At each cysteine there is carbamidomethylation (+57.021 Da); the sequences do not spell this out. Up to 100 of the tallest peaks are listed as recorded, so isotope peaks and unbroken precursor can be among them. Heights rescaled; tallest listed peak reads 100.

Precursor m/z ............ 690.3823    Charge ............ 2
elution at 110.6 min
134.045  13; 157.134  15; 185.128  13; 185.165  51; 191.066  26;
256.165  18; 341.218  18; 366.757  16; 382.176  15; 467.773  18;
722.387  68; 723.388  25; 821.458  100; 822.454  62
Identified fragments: y1 +D (134.045), y2 +G (191.066), b3 +VIQ (341.218), b6 +YFA (722.387), b7 +V (821.458), a2 (185.165), internal IA-28 (157.134), internal IA (185.128), internal IAA (256.165), internal YFA (382.176), b6 iso1 (723.388), b7 iso1 (822.454)
Match: VIQYFAVIAAIGD (very likely)
Monoisotopic mass: 1378.7497 Da | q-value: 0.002 | From protein: Myosin-7 (Myh7, Q91Z83) | Residues: 191-203 | Species: Mus musculus | Neutral mass: 1378.750 Da | Residues the ladder does not order: V1-Q3, Y4-A6, I8-I11

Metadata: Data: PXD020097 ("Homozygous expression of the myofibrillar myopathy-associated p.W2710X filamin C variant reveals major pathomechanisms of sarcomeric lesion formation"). Sample from Mus musculus. Conditions of this sample: material: soleus muscle fiber sarcoplasm, laser-microdissected; extract: tryptic digest. Digestion enzyme: trypsin. Data acquired on Q Exactive.